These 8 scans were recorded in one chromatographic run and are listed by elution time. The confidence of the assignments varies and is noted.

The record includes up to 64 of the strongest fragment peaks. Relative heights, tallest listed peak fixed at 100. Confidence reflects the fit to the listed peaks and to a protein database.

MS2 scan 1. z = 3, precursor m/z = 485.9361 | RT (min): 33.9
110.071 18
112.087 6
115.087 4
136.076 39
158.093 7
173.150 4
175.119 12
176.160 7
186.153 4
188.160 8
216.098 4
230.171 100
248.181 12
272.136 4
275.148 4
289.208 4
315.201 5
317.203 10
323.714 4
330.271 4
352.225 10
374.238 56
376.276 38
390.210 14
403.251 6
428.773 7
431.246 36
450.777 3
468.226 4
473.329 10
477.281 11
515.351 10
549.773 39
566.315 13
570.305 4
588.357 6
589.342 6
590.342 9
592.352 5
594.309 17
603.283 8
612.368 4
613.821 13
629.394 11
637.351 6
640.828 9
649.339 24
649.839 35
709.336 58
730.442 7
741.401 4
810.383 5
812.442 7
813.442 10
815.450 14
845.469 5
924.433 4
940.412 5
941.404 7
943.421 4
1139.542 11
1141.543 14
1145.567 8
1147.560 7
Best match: [TMT6plex]-SNYDTNRK[TMT6plex] - secure, 99%
PTMs: a TMT 6/10/11-plex tag on the N-terminus and a TMT 6/10/11-plex tag on K8; Calculated monoisotopic mass: 1454.7883 Da; Bonds covered: 7 of 7; Precursor neutral mass: 1454.786 Da
Fragment annotation: 112.087 -> immonium R-NH3; 136.076 -> immonium Y; 230.171 -> whole tag; 289.208 -> a1; 315.201 -> y3-NH3 2+; 317.203 -> b1; 323.714 -> y3 2+; 374.238 -> y4 2+; 376.276 -> y1; 403.251 -> a2; 431.246 -> b2; 515.351 -> y2-NH3; 566.315 -> a3; 570.305 -> y7 2+; 594.309 -> b3; 629.394 -> y3-NH3; 709.336 -> b4; 730.442 -> y4-NH3; 810.383 -> b5; 845.469 -> y5-NH3; 924.433 -> b6

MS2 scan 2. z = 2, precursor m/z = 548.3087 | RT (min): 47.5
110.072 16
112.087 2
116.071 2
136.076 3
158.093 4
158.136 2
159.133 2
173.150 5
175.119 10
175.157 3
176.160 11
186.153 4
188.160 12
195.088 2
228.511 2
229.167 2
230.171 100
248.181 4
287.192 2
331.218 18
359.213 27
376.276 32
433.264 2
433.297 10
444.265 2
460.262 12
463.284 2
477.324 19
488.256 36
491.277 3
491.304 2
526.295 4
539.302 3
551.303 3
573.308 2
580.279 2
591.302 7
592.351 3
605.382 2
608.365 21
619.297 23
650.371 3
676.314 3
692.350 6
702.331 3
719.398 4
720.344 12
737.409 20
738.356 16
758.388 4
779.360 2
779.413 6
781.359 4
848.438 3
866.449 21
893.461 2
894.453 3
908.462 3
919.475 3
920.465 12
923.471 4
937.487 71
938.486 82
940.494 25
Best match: [TMT6plex]-TYGVEAAR - probable, 90%
PTMs: a TMT 6/10/11-plex tag on the N-terminus; Calculated monoisotopic mass: 1094.5923 Da; Bonds covered: 5 of 7; Precursor neutral mass: 1094.603 Da
Fragment annotation: 112.087 -> immonium R-NH3; 136.076 -> immonium Y; 158.093 -> y1-NH3; 175.119 -> y1; 230.171 -> whole tag; 331.218 -> b1; 539.302 -> prec-H2O 2+; 551.303 -> b3; 650.371 -> b4; 779.413 -> b5

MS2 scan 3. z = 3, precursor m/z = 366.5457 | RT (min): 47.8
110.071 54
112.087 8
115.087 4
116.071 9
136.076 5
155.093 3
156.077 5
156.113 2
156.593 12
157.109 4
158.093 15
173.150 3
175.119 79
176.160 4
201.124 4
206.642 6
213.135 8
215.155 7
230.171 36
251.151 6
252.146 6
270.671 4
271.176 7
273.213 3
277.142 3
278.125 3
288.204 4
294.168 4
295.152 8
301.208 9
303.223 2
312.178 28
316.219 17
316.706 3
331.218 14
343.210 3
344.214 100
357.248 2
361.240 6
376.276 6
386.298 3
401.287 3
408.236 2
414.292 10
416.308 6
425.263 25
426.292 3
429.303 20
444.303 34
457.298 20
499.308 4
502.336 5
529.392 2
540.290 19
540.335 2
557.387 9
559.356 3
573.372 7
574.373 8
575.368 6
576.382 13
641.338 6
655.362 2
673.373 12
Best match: [TMT6plex]-NITDLHR - secure, 99%
PTMs: a TMT 6/10/11-plex tag on the N-terminus; Calculated monoisotopic mass: 1096.6192 Da; Bonds covered: 6 of 6; Precursor neutral mass: 1096.615 Da
Fragment annotation: 110.071 -> immonium H; 112.087 -> immonium R-NH3; 156.593 -> y2 2+; 157.109 -> y1-H2O; 158.093 -> y1-NH3; 175.119 -> y1; 213.135 -> y3 2+; 230.171 -> whole tag; 251.151 -> internal-LH; 252.146 -> y6 3+; 294.168 -> y2-H2O; 295.152 -> y2-NH3; 312.178 -> y2; 316.219 -> a1; 344.214 -> b1; 408.236 -> y3-NH3; 425.263 -> y3; 429.303 -> a2; 457.298 -> b2; 540.290 -> y4; 540.335 -> b3-H2O; 641.338 -> y5; 655.362 -> b4-H2O; 673.373 -> b4

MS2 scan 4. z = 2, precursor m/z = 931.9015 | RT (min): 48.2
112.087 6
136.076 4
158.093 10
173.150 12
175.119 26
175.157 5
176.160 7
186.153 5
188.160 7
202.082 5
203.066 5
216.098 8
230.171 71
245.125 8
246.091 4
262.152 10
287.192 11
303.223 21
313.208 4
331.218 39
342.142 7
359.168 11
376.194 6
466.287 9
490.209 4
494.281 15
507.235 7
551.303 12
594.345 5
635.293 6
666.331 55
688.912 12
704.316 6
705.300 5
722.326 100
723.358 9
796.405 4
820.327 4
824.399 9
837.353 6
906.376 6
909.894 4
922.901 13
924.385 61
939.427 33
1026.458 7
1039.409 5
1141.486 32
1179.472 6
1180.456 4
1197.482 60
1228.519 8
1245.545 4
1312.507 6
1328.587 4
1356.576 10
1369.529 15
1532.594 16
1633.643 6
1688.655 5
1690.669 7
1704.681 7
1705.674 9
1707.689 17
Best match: [TMT6plex]-TYGDGTDSDSQMNSR - secure, 99%
PTMs: a TMT 6/10/11-plex tag on the N-terminus; Calculated monoisotopic mass: 1861.7951 Da; Bonds covered: 14 of 14; Precursor neutral mass: 1861.788 Da
Fragment annotation: 112.087 -> immonium R-NH3; 136.076 -> immonium Y; 158.093 -> y1-NH3; 175.119 -> y1; 202.082 -> internal-NS; 203.066 -> internal-DS; 216.098 -> internal-SQ; 230.171 -> whole tag; 245.125 -> y2-NH3; 246.091 -> internal-MN; 262.152 -> y2; 303.223 -> a1; 331.218 -> b1; 359.168 -> y3-NH3; 376.194 -> y3; 466.287 -> a2; 490.209 -> y4-NH3; 494.281 -> b2; 507.235 -> y4; 551.303 -> b3; 635.293 -> y5; 666.331 -> b4; 704.316 -> y6-H2O; 705.300 -> y6-NH3; 722.326 -> y6; 723.358 -> b5; 796.405 -> a6; 820.327 -> y7-NH3; 824.399 -> b6; 837.353 -> y7; 906.376 -> y8-H2O; 922.901 -> prec-H2O 2+; 924.385 -> y8; 939.427 -> b7; 1026.458 -> b8; 1039.409 -> y9; 1141.486 -> b9; 1179.472 -> y11-H2O; 1180.456 -> y11-NH3; 1197.482 -> y11; 1228.519 -> b10; 1312.507 -> y12; 1328.587 -> a11; 1356.576 -> b11; 1369.529 -> y13; 1532.594 -> y14

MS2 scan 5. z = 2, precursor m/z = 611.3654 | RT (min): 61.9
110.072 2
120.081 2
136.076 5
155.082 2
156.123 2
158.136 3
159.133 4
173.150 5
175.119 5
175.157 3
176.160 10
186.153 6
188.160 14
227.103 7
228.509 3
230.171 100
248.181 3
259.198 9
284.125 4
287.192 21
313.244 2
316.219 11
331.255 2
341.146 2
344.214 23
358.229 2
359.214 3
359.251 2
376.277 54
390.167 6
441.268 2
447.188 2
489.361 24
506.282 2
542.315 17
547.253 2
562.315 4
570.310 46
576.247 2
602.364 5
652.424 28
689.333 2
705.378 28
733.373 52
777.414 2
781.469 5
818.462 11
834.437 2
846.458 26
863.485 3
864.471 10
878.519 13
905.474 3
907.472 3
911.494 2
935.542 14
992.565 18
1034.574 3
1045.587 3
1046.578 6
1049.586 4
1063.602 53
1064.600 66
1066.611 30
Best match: [TMT6plex]-GGPEYIK[TMT6plex] - secure, 99%
PTMs: a TMT 6/10/11-plex tag on the N-terminus and a TMT 6/10/11-plex tag on K7; Calculated monoisotopic mass: 1220.7171 Da; Bonds covered: 6 of 6; Precursor neutral mass: 1220.716 Da
Fragment annotation: 136.076 -> immonium Y; 155.082 -> internal-GP; 227.103 -> internal-PE; 230.171 -> whole tag; 259.198 -> a1; 284.125 -> internal-GPE; 287.192 -> b1; 316.219 -> a2; 344.214 -> b2; 359.251 -> y1-NH3; 376.277 -> y1; 390.167 -> internal-PEY; 441.268 -> b3; 447.188 -> internal-GPEY; 489.361 -> y2; 542.315 -> a4; 570.310 -> b4; 602.364 -> prec-H2O 2+; 652.424 -> y3; 705.378 -> a5; 733.373 -> b5; 781.469 -> y4; 818.462 -> a6; 846.458 -> b6; 878.519 -> y5; 935.542 -> y6

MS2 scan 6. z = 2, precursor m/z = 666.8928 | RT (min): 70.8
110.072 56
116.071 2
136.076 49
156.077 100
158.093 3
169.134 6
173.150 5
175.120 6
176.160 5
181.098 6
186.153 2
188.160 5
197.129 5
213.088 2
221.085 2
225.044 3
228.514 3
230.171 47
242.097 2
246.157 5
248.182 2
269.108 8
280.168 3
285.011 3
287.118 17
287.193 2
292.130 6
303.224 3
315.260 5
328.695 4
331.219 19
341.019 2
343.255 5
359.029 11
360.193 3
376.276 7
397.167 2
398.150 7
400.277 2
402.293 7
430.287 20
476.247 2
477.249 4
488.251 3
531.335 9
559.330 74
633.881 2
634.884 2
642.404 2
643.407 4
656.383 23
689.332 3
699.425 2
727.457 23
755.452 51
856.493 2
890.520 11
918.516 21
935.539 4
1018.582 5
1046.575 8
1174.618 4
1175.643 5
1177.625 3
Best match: [TMT6plex]-LLNEEEK[TMT6plex] - uncertain, 55%; [TMT6plex]-GIRRNGGFAR - outside chance, 10%
Another sequence also explains some of the peaks.
Precursor neutral mass: 1331.771 Da
Fragment annotation (top candidate): 230.171 -> whole tag; 315.260 -> a1; 343.255 -> b1; 376.276 -> y1; 699.425 -> b4

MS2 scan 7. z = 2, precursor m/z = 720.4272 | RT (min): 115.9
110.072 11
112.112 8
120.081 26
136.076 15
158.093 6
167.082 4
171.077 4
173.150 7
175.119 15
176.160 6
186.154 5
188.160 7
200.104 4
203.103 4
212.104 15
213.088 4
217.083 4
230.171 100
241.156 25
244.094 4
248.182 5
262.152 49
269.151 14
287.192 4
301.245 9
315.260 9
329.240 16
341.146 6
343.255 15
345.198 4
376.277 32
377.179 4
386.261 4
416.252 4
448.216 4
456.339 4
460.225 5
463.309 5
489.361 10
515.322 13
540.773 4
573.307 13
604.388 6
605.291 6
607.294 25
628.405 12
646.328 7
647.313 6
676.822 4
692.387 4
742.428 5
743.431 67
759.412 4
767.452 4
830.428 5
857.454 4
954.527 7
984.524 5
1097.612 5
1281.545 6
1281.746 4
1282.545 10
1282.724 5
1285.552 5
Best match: [TMT6plex]-LISEGTFSK[TMT6plex] - probable, 90%
PTMs: a TMT 6/10/11-plex tag on the N-terminus and a TMT 6/10/11-plex tag on K9; Calculated monoisotopic mass: 1438.8437 Da; Bonds covered: 4 of 8; Precursor neutral mass: 1438.840 Da
Fragment annotation: 120.081 -> immonium F; 230.171 -> whole tag; 315.260 -> a1; 343.255 -> b1; 376.277 -> y1; 456.339 -> b2; 463.309 -> y2; 984.524 -> y7; 1097.612 -> y8

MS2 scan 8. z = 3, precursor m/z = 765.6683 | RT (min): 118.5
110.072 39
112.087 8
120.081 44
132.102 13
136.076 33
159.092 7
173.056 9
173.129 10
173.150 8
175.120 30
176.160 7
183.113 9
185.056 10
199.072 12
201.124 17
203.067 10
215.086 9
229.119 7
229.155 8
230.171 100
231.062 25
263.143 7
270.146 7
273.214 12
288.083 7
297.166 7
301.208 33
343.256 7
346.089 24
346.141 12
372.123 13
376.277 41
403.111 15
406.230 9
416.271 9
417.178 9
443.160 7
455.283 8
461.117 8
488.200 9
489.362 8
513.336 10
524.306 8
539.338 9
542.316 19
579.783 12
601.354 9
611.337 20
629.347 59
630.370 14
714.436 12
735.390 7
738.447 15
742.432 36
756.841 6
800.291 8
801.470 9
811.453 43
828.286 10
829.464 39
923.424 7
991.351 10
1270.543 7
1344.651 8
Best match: [TMT6plex]-APGSSLSIGDDDIDDDDDMI - probable, 90%
PTMs: a TMT 6/10/11-plex tag on the N-terminus; Calculated monoisotopic mass: 2293.9947 Da; Bonds covered: 9 of 19; Precursor neutral mass: 2293.983 Da
Fragment annotation: 132.102 -> y1; 230.171 -> whole tag; 263.143 -> y2; 273.214 -> a1; 288.083 -> internal-GDD; 301.208 -> b1; 346.089 -> internal-DDD; 403.111 -> internal-GDDD; 455.283 -> b3; 461.117 -> internal-DDDD; 524.306 -> b4-H2O; 542.316 -> b4; 601.354 -> a5; 611.337 -> b5-H2O; 629.347 -> b5; 714.436 -> a6; 742.432 -> b6; 801.470 -> a7; 811.453 -> b7-H2O; 829.464 -> b7; 1344.651 -> b12

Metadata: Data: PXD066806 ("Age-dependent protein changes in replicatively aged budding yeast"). Source species: Saccharomyces cerevisiae. The study asks which nuclear proteins change in abundance in the earliest stages of replicative aging in budding yeast. Nuclei from young daughter cells (about 0-2 generations) and moderately aged mother cells (about 6-7 generations) from mini-chemostat aging devices were compared by TMT proteomics, with 5 biological replicates per group multiplexed together. Conditions of this sample: strain: BY4743 (diploid); material: isolated nuclei. The sample was digested using trypsin. Measurements were performed with Q Exactive as the instrument.